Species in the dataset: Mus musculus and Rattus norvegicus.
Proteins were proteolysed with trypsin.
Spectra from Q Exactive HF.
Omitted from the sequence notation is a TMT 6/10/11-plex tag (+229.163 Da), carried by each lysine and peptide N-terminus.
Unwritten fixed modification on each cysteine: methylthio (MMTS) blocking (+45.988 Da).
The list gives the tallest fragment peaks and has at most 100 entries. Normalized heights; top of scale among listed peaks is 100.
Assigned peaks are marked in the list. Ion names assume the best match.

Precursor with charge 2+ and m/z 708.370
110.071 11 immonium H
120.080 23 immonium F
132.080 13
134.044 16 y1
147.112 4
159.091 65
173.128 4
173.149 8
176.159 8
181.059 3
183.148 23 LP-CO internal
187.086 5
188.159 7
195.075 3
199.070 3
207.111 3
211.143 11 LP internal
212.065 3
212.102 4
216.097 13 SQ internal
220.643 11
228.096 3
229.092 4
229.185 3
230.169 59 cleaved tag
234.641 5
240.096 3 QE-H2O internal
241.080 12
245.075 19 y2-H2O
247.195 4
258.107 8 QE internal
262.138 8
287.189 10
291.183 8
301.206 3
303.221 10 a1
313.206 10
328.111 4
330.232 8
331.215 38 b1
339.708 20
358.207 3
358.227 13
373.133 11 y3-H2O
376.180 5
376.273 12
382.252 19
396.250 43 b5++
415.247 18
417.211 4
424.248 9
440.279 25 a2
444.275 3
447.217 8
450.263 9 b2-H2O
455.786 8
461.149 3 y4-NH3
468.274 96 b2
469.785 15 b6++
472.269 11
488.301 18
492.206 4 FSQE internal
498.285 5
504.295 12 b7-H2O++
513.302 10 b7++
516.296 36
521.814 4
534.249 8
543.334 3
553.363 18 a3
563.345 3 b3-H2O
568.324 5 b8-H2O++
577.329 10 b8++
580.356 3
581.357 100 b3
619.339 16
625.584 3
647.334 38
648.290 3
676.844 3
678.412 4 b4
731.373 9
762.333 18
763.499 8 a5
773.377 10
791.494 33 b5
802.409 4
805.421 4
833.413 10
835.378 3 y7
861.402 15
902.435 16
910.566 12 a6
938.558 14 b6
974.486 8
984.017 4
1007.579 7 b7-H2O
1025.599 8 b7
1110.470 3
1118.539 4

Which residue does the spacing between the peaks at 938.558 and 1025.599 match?
With a residue mass of 87.032, serine (S) matches the gap of 87.041.

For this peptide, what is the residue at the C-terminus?
Aspartate (D)

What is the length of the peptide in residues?
Number of residues: 10.

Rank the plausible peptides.
THLPIFSQED
Est. probability: 0.99
Not ruled out: -

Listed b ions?
b1, b2, b3, b4, b5, b6, b7 and b8.

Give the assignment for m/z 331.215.
m/z 331.215 is identified as b1, representing the first residue (T), charge 1+.